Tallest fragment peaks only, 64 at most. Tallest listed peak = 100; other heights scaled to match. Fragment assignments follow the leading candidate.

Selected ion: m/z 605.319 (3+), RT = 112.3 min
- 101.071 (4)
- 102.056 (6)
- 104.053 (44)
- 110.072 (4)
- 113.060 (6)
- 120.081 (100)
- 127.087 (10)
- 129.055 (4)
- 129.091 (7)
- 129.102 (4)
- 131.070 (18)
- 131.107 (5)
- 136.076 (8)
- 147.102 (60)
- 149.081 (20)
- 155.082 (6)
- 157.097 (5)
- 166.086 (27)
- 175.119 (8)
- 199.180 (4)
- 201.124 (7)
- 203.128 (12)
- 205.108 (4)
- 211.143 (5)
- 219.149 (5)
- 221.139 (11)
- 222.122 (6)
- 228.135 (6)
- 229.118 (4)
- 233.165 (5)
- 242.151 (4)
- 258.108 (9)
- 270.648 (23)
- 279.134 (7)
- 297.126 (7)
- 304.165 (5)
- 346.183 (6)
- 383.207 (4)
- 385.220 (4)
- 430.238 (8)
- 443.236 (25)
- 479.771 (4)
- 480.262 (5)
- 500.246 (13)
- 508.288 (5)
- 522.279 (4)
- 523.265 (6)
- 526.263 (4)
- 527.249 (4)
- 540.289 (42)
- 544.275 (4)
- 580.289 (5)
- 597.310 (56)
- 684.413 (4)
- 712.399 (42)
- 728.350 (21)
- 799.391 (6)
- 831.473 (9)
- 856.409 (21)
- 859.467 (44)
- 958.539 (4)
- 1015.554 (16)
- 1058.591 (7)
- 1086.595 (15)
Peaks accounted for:
y1: 175.119
y4: 346.183
y5: 443.236
y5++: 222.122
y6: 540.289
y6++: 270.648
y7: 597.310
y8: 728.350
y9: 799.391
y10: 856.409
b3: 385.220
b4: 500.246
b6: 712.399
b7: 859.467
b7++: 430.238
b8: 958.539
b8++: 479.771
b9: 1015.554
b9++: 508.288
b10: 1086.595
y6-NH3: 523.265
y7-NH3: 580.289
b2-NH3++: 127.087
a7: 831.473
internal-VG-CO: 129.102
internal-GP: 155.082
internal-VG: 157.097
internal-LD-CO: 201.124
internal-VGA: 228.135
internal-LD: 229.118
internal-FVG: 304.165
immonium M: 104.053
immonium F: 120.081
Leading candidate: RLDDVLFVGAMGPPGGGR
Estimated probability: 0.99
Elemental formula: C79H128N24O23S | Organism: Chlamydomonas reinhardtii | Stretches of unproven order: R1-D3, V5-L6

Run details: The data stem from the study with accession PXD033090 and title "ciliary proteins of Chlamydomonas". organism=Chlamydomonas reinhardtii. Cilia isolated by pH shock deciliation and sucrose gradient; RIPA lysis, acetone precipitation, reduction/alkylation, trypsin digestion in SDC; nano-LC C18 (EASY-nLC1200) on Q Exactive HF-X, DDA top 20 HCD; label-free quantification. Sample details: strain: 21gr (CC-1690, mt+); genotype: wild type; material: cilia. Proteolysis was carried out with trypsin. Fragment ions were generated by HCD.